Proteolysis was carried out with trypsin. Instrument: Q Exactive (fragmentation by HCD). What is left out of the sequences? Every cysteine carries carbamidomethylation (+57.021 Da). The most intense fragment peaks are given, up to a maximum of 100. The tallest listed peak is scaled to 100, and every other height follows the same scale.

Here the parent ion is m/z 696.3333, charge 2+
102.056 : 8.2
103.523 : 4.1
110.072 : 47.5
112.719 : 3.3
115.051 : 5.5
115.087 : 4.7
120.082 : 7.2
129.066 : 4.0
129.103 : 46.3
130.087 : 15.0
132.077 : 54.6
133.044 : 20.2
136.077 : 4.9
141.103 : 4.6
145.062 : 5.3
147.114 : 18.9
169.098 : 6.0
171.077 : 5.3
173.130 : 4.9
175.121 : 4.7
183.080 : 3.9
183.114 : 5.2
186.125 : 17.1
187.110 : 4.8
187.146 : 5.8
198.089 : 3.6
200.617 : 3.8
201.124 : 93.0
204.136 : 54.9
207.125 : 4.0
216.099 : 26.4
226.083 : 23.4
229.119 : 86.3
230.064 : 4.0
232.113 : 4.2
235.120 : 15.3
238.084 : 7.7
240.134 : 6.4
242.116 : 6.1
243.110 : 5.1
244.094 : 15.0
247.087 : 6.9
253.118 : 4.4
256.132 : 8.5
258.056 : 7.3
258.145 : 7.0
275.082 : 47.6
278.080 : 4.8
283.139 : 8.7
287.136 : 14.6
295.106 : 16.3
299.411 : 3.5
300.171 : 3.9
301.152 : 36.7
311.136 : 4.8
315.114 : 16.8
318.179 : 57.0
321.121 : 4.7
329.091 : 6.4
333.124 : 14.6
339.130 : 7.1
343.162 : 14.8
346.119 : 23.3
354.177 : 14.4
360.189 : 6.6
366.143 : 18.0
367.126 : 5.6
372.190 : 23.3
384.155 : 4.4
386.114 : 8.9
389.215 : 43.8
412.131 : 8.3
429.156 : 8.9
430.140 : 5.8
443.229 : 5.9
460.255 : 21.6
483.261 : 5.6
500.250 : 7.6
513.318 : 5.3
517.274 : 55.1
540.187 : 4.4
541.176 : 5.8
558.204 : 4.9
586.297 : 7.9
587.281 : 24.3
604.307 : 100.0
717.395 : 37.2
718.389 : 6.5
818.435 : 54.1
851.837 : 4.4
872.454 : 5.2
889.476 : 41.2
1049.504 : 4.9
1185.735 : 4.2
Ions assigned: y1 +K at 147.114, y2 +G at 204.136, y3 +N at 318.179, y4 +A at 389.215, y5 +A at 460.255, y6 +G at 517.274, y7 +S at 604.307, y8 +L at 717.395, y9 +T at 818.435, y10 +A at 889.476, y11 +C at 1049.504, b2 +VE at 229.119, b3 +N at 343.162, y1-H2O at 129.103, y1-NH3 at 130.087, y2-H2O at 186.125, y2-NH3 at 187.110, y3-NH3 at 301.152, y4-NH3 at 372.190, y5-NH3 at 443.229, y6-NH3 at 500.250, y7-H2O at 586.297, y7-NH3 at 587.281, y10-NH3 at 872.454, a2 at 201.124, int(GA) at 129.066, int(SG) at 145.062, int(SGA-H2O) at 198.089, int(SGA) at 216.099, int(EN-H2O) at 226.083, int(LSG-H2O) at 240.134, int(ANG) at 243.110, int(EN) at 244.094, int(NC-CO) at 247.087, int(LSG) at 258.145, int(NC) at 275.082, int(SGAA) at 287.136, int(CAT-H2O) at 315.114, int(CAT) at 333.124, int(NCA) at 346.119, Imm-E at 102.056, Imm-C(cam) at 133.044
Top hit: VENCATLSGAANGK
ID confidence: 0.99
Next best: none
Modified residues: only the fixed ones; Formula: C55H94N18O22S; Theoretical neutral mass: 1390.6511 Da; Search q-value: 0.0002; Order not fixed by the main ion series: V1-E2